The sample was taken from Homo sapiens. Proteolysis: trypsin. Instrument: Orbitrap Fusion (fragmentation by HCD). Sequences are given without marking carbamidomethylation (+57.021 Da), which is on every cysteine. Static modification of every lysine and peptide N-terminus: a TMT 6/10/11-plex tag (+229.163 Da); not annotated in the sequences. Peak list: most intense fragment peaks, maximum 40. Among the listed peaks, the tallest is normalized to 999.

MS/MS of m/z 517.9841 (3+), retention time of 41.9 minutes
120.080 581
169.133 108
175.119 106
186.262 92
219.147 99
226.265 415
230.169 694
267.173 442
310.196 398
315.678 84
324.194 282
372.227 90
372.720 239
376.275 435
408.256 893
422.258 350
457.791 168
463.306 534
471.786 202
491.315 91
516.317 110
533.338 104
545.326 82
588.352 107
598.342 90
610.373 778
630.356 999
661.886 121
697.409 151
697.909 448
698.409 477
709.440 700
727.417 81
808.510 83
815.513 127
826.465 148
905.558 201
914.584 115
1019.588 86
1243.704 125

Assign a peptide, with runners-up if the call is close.
#1 FRNPVVFSK - 0.99

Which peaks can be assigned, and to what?
120.08 imm(F); 230.17 cleaved tag; 267.17 b2²⁺; 315.68 b3-NH3²⁺; 324.19 b3²⁺; 372.72 b4²⁺; 376.28 y1; 422.26 b5²⁺; 463.31 y2; 471.79 b6²⁺; 516.32 b2-NH3; 533.34 b2; 545.33 b7²⁺; 588.35 y8²⁺; 610.37 y3; 630.36 b3-NH3; 709.44 y4; 727.42 b4-NH3; 808.51 y5; 826.47 b5-NH3; 905.56 y6; 1019.59 y7